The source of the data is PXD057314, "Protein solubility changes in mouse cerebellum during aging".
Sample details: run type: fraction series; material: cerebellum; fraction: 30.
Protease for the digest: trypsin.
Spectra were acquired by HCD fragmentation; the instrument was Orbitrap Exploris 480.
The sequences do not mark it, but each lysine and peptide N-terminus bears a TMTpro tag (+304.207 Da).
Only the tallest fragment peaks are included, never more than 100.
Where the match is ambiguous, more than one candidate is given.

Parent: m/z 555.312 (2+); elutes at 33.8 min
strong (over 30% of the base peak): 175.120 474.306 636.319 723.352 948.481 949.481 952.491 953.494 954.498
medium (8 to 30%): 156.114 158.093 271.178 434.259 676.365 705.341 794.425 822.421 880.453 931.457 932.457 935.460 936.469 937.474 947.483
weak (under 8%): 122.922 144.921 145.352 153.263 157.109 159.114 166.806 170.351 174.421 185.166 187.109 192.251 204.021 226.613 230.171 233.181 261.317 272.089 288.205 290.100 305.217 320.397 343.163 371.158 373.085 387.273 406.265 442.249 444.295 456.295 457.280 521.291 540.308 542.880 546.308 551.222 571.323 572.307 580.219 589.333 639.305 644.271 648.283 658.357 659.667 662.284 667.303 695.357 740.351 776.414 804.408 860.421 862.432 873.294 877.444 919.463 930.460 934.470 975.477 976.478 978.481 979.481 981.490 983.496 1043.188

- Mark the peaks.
  y1 +R at 175.120; y2 +L at 288.205; y3 +V at 387.273; y4 +S at 474.306; y5 +D at 589.333; y6 +S at 676.365; b1 +E at 434.259; b2 +S at 521.291; b3 +D at 636.319; b4 +S at 723.352; b5 +V at 822.421; y1-H2O at 157.109; y1-NH3 at 158.093; y2-NH3 at 271.178; y4-H2O at 456.295; y4-NH3 at 457.280; y5-H2O at 571.323; y5-NH3 at 572.307; y6-H2O at 658.357; b4-H2O at 705.341; b5-H2O at 804.408; a1 at 406.265; a4 at 695.357; a5 at 794.425; p-H2O^2 at 546.308; int SV-CO at 159.114; int SV at 187.109; int SDS-H2O at 272.089; int SDS at 290.100; whole tag at 305.217

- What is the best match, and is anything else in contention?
  ESDSVLR, probability 0.99

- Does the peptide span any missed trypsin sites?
  The peptide contains none.

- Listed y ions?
  y1, y2, y3, y4, y5 and y6.

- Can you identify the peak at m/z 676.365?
  The peak at m/z 676.365 is the ion y6, which here means the last 6 residues (SDSVLR), charge 1+.